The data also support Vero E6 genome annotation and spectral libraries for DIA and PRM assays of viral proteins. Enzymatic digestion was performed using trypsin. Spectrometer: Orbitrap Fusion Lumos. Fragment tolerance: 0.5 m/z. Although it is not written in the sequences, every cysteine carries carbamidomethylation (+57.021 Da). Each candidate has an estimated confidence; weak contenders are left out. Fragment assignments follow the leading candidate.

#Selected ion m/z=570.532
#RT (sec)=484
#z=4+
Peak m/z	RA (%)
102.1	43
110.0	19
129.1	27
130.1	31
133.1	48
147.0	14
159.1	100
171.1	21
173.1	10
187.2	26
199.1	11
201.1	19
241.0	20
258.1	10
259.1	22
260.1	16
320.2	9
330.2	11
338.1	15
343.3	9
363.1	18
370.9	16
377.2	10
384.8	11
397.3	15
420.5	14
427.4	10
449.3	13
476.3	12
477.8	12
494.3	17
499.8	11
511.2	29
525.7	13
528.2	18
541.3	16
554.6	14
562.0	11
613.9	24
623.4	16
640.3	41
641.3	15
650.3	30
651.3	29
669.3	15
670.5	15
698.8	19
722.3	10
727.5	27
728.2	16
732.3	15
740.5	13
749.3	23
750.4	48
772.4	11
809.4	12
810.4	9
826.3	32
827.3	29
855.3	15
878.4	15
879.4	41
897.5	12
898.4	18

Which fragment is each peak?
y1: 147.0
y3: 397.3
y4: 511.2
y5: 640.3
y6: 826.3
y7: 897.5
y10++: 613.9
b2: 187.2
b5++: 258.1
b8: 855.3
b9++: 477.8
y1-H2O: 129.1
y4-NH3: 494.3
y6-NH3: 809.4
imm. H: 110.0
imm. W: 159.1
y5 isotope: 641.3

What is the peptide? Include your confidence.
{"DADGRPDKVVAEEAWENHLK": "99%"}

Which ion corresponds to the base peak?
Assignment for m/z 159.1: imm. W, i.e. the immonium ion of tryptophan.

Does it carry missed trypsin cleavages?
Missed cleavage count: 1; located after K8.

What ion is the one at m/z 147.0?
m/z: 147.0 | Ion: y1 | Description: the last residue (K), charge 1+